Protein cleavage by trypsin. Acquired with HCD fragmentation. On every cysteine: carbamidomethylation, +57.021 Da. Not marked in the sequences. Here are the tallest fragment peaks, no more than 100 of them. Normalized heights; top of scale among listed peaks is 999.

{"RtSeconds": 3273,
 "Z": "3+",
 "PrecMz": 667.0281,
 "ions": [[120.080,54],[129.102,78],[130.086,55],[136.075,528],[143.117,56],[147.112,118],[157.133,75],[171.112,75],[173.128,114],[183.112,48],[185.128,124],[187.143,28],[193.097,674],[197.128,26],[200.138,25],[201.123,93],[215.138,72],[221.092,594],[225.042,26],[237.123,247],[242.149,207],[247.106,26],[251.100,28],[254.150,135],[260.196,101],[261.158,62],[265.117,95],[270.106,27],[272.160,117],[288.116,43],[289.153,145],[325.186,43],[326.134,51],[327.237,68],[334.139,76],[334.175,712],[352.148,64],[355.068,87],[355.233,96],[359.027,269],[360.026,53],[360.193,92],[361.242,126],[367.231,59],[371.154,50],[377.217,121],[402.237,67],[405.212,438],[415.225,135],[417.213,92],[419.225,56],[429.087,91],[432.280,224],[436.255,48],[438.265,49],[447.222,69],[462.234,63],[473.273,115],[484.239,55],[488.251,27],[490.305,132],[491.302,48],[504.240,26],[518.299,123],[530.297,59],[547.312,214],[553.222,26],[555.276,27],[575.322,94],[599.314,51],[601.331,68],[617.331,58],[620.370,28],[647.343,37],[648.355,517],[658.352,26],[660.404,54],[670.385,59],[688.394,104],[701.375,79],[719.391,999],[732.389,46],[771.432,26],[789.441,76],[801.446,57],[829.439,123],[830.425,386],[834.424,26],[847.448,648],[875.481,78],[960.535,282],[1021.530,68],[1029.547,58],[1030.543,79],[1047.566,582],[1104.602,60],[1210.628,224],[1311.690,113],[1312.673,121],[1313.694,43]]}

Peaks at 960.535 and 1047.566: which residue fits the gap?
The gap is 87.031, which matches serine (S), residue mass 87.032.

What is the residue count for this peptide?
It contains 19 residues.

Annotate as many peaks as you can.
129.102  y1-H2O
130.086  y1-NH3
136.075  Y immonium
143.117  internal LG-CO
147.112  y1
157.133  internal LA-CO
171.112  internal LG
173.128  internal SL-CO
183.112  internal SL-H2O
185.128  internal LA
187.143  internal LT-CO
193.097  a2
197.128  internal LT-H2O
201.123  internal SL
215.138  internal LT
221.092  b2
237.123  internal TY-CO
242.149  internal LQ
247.106  internal TY-H2O
251.100  internal YS
254.150  internal GLT-H2O
260.196  y2
265.117  internal TY
270.106  internal ATD-H2O
272.160  internal GLT
288.116  internal ATD
334.139  internal TYS-H2O
334.175  b3
352.148  internal TYS
355.233  internal LALG
361.242  y3
377.217  a4
405.212  b4
415.225  y8-H2O(2+)
432.280  y4
518.299  b5
547.312  y5
575.322  b6
647.343  y12-H2O(2+)
648.355  y6
670.385  b7-H2O
701.375  y7-H2O
719.391  y7
732.389  y14-H2O(2+)
771.432  b8-H2O
789.441  b8
829.439  y8-H2O
830.425  y8-NH3
847.448  y8
960.535  y9
1021.530  b10-H2O
1029.547  y10-H2O
1030.543  y10-NH3
1047.566  y10
1210.628  y11

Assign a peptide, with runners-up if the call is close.
GYLALGLTYSLQATDATLK [0.99]

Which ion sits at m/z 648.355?
What appears at m/z 648.355 is y6, namely the last 6 residues (TDATLK), charge 1+.

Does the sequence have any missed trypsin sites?
It has none.

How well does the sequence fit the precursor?
Taking 667.0297 as the calculated m/z, the error equals -2.4 ppm.

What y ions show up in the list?
y1, y2, y3, y4, y5, y6, y7, y8, y9, y10 and y11.